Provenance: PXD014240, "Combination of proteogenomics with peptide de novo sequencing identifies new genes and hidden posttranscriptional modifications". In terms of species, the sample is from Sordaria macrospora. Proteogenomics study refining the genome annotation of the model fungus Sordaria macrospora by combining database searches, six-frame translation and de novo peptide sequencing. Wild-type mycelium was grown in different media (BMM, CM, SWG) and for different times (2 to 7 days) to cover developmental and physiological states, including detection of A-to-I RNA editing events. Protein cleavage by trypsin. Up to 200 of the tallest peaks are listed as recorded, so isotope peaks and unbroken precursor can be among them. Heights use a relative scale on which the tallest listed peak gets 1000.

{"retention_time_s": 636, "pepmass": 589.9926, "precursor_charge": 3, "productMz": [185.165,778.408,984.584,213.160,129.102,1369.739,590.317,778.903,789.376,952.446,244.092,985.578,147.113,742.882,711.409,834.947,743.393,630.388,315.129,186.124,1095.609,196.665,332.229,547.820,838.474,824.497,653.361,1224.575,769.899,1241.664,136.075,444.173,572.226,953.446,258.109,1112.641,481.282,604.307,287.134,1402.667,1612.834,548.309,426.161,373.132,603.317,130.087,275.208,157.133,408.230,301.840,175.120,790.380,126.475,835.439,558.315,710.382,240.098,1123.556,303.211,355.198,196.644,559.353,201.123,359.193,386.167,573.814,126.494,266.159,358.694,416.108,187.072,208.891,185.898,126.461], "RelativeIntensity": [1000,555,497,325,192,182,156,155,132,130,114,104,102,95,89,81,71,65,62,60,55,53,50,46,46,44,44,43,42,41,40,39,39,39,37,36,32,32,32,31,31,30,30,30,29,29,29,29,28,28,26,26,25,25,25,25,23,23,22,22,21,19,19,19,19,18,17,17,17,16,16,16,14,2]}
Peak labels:
185.17  a2
778.41  y15++
984.58  y9
213.16  b2
129.10  y1-H2O
1369.74  y13
778.90  y15++ isotope
244.09  int(ADG)
147.11  y1
742.88  y14++
834.95  y16++
630.39  y6
315.13  int(ADGA)
186.12  int(GK)
1095.61  y10-NH3
332.23  y3
547.82  y10-H2O++
653.36  int(PEKANI)
769.90  y15-NH3++
1241.66  y11
258.11  int(EQ)
1112.64  y10
548.31  y10-NH3++
373.13  int(DGAE)
130.09  y1-NH3
275.21  y2
240.10  int(EQ-H2O)
355.20  int(PEK)
559.35  y5
386.17  int(GAEQ)
187.07  int(AD)
What it could be:
#1 VIADGAEQPEKANIGKK (99%)
Mods: none
Formula: C76H130N22O26
Mass error: +1.9 ppm
Share of listed intensity explained: 70%
Backbone bonds with an ion: 12 of 16
Source protein: Uncharacterized protein (SMACR_06302, A0A8S8ZA79)
Protein's organism: Sordaria macrospora
Observed mass: 1766.956 Da